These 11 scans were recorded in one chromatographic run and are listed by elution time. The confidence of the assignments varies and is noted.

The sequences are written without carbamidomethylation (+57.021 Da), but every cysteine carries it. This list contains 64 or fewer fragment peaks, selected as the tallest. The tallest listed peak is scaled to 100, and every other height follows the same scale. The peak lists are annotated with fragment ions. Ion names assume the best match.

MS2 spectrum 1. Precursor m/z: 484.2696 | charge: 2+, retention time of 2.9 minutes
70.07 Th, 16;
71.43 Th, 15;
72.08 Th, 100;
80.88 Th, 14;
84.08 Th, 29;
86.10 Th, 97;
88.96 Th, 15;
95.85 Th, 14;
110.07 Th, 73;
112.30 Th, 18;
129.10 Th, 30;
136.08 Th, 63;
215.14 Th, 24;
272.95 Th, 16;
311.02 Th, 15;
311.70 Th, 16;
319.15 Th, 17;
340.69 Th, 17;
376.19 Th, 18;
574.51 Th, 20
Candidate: unassigned
Neutral mass: 966.525 Da

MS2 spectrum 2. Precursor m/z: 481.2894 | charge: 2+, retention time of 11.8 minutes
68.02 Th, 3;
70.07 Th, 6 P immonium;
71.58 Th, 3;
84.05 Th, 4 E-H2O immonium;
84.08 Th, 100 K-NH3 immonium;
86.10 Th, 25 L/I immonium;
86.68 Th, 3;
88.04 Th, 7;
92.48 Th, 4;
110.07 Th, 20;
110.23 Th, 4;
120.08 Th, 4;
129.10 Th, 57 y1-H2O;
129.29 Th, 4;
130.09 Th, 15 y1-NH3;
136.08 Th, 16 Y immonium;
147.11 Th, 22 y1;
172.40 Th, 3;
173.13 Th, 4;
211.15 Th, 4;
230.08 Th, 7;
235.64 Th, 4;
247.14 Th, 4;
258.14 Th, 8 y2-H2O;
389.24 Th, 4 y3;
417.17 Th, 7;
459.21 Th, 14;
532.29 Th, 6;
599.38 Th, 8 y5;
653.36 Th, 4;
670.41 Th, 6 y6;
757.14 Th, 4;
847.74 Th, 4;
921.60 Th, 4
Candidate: KYAPLLEK
Chance of being right: 85%
Other possibilities: none
Modifications: none
Share of listed intensity explained: 69%
Cleavages seen: 4 of 7
Protein match: tRNA pseudouridine synthase D (truD, P55985)
Neutral mass: 960.564 Da

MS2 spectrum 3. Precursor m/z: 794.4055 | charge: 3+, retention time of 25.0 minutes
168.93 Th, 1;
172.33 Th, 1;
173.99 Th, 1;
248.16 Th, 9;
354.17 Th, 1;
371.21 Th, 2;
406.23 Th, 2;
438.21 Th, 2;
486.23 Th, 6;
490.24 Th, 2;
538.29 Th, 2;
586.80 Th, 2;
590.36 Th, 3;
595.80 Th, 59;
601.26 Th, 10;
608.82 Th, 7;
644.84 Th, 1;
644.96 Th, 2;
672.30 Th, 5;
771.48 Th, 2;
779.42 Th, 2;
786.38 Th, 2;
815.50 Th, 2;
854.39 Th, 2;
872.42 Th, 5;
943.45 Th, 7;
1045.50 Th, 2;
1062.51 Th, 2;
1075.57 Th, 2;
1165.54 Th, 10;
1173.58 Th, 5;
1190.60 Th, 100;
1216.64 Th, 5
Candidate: unknown
Neutral mass: 2380.195 Da

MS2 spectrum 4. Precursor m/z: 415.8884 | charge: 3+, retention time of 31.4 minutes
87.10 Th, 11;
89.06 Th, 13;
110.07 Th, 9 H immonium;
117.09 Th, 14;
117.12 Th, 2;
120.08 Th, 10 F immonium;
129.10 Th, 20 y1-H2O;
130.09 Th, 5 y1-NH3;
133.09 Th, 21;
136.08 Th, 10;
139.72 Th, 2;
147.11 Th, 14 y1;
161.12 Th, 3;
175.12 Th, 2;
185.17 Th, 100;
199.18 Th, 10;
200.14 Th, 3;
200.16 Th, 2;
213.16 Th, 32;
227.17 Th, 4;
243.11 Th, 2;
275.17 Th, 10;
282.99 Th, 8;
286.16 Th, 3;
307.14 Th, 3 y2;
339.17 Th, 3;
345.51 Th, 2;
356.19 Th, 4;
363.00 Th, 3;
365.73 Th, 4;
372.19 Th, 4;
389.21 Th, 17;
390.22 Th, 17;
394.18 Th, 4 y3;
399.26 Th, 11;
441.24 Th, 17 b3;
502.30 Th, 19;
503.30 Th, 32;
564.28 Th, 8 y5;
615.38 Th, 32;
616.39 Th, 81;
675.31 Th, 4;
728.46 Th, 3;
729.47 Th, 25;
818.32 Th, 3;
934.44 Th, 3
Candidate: RFHIQGISCK
Chance of being right: 90%
Other possibilities: none
Modifications: only the fixed ones
Share of listed intensity explained: 15%
Cleavages seen: 5 of 9
Neutral mass: 1244.643 Da

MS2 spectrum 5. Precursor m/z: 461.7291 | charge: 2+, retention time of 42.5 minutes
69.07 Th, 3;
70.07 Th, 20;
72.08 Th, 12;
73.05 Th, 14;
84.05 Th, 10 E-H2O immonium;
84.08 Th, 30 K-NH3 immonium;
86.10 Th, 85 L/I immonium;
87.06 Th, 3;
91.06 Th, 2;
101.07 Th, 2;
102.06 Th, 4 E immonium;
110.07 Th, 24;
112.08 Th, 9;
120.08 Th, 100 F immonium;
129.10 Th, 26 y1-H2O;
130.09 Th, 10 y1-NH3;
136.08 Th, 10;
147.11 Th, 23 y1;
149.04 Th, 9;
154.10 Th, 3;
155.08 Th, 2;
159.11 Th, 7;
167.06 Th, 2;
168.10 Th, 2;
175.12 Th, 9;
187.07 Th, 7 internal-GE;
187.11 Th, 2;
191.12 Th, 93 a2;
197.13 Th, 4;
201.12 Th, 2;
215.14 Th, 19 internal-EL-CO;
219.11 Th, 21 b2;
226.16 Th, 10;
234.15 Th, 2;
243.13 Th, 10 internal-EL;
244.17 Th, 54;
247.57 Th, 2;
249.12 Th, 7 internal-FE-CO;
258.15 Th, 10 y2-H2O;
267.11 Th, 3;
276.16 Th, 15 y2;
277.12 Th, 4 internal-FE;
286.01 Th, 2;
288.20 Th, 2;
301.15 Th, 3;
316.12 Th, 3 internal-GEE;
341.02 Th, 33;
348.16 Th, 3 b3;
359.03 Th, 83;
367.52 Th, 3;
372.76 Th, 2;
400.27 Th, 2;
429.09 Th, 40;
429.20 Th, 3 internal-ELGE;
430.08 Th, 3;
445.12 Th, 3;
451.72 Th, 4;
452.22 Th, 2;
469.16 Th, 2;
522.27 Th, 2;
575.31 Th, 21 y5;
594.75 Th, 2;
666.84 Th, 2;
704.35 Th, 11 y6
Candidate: AFELGEEK
Chance of being right: 25%
Other possibilities: AFEIGEEK 15%
The I/L forms fit the peaks equally well.
Neutral mass: 921.444 Da

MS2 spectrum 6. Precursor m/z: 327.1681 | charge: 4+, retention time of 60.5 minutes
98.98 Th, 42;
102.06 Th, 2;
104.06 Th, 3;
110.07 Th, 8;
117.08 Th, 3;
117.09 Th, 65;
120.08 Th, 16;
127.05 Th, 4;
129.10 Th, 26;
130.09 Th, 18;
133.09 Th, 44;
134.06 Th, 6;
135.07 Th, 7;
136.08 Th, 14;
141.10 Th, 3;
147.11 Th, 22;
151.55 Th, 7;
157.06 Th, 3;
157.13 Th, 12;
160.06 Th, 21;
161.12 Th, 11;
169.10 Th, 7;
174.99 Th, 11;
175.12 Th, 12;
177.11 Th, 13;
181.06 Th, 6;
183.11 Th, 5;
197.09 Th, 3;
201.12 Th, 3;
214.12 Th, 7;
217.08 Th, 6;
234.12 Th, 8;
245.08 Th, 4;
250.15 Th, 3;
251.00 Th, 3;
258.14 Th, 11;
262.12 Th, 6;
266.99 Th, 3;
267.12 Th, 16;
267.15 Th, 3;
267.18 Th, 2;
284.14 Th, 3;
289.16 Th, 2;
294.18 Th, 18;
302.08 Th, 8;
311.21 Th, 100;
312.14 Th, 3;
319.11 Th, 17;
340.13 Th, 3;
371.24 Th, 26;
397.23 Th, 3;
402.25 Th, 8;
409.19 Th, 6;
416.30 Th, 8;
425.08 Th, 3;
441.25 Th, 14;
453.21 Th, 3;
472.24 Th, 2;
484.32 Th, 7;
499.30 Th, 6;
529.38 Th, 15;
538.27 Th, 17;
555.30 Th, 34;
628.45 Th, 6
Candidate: not identified
Neutral mass: 1304.643 Da

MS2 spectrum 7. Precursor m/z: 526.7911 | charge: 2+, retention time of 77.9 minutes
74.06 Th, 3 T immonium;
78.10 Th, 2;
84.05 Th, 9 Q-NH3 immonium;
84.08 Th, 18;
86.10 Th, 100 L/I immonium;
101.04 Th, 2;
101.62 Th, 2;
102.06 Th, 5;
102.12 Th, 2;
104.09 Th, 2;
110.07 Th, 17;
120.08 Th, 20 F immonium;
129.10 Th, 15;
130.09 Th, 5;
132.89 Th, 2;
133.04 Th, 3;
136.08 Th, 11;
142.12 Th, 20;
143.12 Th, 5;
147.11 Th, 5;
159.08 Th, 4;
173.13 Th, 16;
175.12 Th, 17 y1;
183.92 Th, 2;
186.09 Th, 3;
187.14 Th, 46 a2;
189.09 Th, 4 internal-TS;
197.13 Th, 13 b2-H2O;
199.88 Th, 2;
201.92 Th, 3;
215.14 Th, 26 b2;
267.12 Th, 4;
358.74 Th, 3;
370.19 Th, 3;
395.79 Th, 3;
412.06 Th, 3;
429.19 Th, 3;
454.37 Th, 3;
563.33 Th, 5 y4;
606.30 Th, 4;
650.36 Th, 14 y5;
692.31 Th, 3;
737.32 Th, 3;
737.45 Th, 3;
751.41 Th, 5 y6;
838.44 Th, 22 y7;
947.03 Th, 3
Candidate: ITSTSFLQR
Chance of being right: 85%
Other possibilities: none
Modifications: none
Share of listed intensity explained: 61%
Cleavages seen: 5 of 8
Protein match: DNA translocase FtsK (ftsK, O25722)
Neutral mass: 1051.568 Da

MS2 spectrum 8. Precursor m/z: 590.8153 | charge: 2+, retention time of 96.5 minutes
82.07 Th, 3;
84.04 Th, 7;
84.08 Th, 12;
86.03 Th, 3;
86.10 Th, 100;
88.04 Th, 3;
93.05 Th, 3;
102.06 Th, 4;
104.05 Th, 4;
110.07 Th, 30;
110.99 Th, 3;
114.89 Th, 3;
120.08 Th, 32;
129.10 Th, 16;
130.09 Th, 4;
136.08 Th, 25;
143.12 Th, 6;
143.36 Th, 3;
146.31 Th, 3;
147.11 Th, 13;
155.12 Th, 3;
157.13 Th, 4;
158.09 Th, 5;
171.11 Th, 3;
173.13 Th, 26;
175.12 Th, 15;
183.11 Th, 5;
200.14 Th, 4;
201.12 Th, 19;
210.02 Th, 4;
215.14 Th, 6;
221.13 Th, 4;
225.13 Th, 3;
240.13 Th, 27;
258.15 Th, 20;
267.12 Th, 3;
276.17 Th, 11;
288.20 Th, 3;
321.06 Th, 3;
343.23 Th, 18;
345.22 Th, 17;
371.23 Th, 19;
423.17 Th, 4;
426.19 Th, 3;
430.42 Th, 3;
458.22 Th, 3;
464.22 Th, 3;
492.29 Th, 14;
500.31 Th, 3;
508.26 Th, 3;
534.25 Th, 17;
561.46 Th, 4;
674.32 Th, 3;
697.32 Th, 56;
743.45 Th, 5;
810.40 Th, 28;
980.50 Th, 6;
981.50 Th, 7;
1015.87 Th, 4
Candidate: unassigned
Neutral mass: 1179.616 Da

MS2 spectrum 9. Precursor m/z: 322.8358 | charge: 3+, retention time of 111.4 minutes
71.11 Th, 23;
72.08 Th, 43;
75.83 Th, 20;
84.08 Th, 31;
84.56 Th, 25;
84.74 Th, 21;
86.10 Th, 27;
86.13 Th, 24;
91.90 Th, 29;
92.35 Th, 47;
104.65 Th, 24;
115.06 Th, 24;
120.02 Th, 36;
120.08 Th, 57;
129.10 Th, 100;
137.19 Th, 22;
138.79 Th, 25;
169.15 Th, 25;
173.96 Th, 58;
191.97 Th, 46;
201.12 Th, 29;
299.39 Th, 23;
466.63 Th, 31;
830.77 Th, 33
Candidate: unknown
Neutral mass: 965.486 Da

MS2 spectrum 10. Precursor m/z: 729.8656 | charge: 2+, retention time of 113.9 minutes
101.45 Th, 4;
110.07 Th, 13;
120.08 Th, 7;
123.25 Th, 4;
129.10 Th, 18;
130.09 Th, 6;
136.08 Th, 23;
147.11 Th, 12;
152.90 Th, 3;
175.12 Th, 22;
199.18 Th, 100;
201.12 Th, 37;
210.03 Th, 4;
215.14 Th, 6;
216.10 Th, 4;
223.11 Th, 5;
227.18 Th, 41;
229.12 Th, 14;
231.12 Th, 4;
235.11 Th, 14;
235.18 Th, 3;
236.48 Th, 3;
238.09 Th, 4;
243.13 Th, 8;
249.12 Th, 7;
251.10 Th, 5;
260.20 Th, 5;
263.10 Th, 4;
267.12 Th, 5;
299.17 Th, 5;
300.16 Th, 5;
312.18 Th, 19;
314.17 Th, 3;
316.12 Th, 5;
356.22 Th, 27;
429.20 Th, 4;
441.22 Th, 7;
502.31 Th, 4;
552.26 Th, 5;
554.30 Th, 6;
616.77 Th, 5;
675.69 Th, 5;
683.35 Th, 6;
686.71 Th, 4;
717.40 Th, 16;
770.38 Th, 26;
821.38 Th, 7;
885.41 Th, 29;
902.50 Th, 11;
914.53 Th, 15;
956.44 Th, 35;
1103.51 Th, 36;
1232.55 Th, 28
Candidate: none found
Neutral mass: 1457.717 Da

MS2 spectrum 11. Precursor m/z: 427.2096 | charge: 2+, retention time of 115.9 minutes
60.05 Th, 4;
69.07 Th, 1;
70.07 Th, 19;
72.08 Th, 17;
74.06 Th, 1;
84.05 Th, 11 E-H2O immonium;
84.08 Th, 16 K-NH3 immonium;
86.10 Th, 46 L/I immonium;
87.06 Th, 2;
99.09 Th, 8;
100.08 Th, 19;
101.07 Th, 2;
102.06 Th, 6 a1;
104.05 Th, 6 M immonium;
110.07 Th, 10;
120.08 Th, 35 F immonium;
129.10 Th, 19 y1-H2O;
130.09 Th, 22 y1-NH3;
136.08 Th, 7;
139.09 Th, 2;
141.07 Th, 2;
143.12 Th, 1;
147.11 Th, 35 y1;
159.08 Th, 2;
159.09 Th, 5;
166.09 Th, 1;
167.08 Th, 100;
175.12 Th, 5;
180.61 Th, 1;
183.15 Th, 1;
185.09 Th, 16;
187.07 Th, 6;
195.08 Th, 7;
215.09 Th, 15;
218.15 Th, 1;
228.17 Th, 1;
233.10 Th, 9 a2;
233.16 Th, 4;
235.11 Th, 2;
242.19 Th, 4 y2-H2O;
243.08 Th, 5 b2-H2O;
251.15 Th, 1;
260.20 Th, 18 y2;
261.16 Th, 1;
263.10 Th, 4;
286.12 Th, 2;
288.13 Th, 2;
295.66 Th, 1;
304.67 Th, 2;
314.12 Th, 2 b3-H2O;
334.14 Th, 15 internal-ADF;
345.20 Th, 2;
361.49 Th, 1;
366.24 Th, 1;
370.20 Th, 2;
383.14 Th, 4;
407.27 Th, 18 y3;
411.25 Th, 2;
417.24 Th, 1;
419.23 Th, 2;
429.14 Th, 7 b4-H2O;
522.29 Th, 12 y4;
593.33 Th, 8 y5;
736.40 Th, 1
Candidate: EMADFLK
Chance of being right: 95%
Other possibilities: none
Modifications: none
Share of listed intensity explained: 50%
Cleavages seen: 5 of 6
Neutral mass: 852.405 Da

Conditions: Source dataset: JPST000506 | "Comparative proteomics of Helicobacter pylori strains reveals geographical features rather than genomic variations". Experimental condition: organism: Helicobacter pylori. Protein digestion was performed with trypsin.